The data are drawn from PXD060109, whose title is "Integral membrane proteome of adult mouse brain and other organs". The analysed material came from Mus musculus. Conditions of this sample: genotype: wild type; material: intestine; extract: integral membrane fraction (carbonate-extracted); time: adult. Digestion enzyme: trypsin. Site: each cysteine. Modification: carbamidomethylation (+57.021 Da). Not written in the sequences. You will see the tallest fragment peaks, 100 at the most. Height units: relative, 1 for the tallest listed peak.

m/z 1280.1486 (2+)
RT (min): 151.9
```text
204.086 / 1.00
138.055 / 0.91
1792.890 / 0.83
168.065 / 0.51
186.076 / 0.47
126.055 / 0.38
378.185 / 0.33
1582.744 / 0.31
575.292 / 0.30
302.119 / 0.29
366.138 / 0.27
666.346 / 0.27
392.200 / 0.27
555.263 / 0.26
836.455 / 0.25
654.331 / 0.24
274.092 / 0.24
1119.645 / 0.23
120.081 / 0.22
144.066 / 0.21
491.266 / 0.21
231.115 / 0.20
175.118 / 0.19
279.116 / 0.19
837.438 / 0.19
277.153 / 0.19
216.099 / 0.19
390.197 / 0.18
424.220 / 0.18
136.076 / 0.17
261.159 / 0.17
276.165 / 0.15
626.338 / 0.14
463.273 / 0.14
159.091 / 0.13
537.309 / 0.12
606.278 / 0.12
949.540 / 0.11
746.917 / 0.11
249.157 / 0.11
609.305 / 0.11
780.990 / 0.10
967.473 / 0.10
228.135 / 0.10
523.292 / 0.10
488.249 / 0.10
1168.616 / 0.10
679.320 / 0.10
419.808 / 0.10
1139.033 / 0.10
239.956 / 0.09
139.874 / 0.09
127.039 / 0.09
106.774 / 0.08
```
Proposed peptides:
  VMFLYIPLPMFWALFDQQGSR, 0.90
Error: -1.1 ppm
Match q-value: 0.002
Protein: Solute carrier family 15 member 1 (Slc15a1, Q9JIP7)
Protein positions: 283-303
Taxon: Mus musculus
Assigned peaks: imm. F = 120.081, imm. Y = 136.076, imm. W = 159.091, y1 = 175.118, b2 = 231.115, b3 = 378.185, internal-MFL = 392.200, internal-FLY = 424.220, a4 = 463.273, b4 = 491.266, internal-FLYI = 537.309, internal-MFLY = 555.263, y5 = 575.292, a5 = 626.338, b5 = 654.331, y13 = 1582.744, y15 = 1792.890